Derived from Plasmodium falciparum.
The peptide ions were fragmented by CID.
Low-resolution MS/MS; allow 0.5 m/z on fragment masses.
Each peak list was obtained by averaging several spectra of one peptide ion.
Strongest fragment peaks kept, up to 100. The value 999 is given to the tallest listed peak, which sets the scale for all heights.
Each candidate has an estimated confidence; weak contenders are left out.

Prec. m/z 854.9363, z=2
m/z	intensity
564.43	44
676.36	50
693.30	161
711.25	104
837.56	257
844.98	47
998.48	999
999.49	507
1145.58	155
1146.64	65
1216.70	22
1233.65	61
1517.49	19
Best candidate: SIEFSFPSNILNNAR
Chance of being right: 60%
Assigned peaks:
693.30,b6-H2O+
711.25,b6+
998.48,y9+
999.49,y9+ 13C
1145.58,y10+
1146.64,y10+ 13C
1517.49,b14-NH3+